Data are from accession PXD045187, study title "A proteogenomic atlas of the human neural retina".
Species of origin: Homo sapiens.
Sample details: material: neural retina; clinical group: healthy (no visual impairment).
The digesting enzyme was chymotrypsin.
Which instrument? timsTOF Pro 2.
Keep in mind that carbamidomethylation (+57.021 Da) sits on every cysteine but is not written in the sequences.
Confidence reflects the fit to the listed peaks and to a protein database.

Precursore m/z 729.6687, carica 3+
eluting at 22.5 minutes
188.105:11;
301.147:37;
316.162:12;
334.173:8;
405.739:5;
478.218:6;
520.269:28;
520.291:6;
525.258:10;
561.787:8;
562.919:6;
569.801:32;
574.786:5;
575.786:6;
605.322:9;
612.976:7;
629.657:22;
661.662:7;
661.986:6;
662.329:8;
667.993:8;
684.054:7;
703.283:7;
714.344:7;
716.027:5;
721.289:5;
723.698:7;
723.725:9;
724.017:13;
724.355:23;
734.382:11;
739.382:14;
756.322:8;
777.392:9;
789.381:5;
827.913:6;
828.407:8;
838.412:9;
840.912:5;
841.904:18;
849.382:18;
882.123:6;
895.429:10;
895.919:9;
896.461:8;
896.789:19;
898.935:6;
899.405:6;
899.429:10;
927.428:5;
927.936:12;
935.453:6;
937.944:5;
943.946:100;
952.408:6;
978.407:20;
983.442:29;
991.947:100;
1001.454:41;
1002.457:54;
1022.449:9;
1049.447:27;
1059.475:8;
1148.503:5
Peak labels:
569.801  b11^2
574.786  y10^2
703.283  y6-18
721.289  y6
724.017  precursor-17^3
724.355  precursor-17^3+i
789.381  b15-17^2
849.382  y7
895.429  y16^2
895.919  y16^2+i
898.935  b17^2
899.429  b17^2+i
927.428  b18^2
927.936  b18^2+i
935.453  y17-17^2
943.946  y17^2
978.407  y8
983.442  b19-17^2
991.947  b19^2
1001.454  y18^2
1022.449  b10-17
1049.447  y9
1148.503  y10
Assignment: ANDPDADRLAVAEKQDSGEW
Chance of being right: 99%
Other contenders: none found
Mods: none
Chemical formula: C91H139N27O36
Calculated monoisotopic mass: 2185.9876 Da
Backbone bonds with an ion: 11 of 19
Protein: Phosphopentomutase (PGM2, Q96G03)
Species: Homo sapiens
Observed mass: 2185.984 Da
Order not shown by the fragments: A1-N2, D5-A10, Q15-S17